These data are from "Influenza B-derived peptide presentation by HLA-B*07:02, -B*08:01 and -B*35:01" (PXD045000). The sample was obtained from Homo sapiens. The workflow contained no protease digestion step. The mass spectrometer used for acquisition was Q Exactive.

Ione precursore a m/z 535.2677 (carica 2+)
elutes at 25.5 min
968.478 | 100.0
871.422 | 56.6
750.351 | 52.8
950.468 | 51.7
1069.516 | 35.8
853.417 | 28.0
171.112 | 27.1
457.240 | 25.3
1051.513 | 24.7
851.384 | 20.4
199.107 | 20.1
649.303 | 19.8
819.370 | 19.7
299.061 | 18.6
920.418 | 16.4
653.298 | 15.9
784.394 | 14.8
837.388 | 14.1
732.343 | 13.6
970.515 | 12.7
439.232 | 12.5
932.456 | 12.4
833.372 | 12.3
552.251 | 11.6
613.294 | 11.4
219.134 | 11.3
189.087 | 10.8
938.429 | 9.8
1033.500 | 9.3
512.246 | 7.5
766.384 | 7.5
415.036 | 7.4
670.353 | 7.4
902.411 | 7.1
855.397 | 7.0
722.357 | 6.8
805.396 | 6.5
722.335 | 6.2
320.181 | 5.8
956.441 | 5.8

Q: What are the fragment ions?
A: y2 (219.134) | y3 (320.181) | y4 (457.240) | y6 (670.353) | y7 (784.394) | y8 (871.422) | y9 (968.478) | b2 (199.107) | b6 (613.294) | b7 (750.351) | b9 (938.429) | y4-H2O (439.232) | y7-H2O (766.384) | y8-H2O (853.417) | y9-H2O (950.468) | b7-H2O (732.343) | b9-H2O (920.418) | a2 (171.112) | a7 (722.357) | internal TS (189.087) | internal PSNNV (512.246) | internal PSNNVH (649.303)

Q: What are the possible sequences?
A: TPSNNVHTSL
Confidence: 0.99

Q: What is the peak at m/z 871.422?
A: The ion y8 accounts for m/z 871.422: the last 8 residues (SNNVHTSL), charge 1+.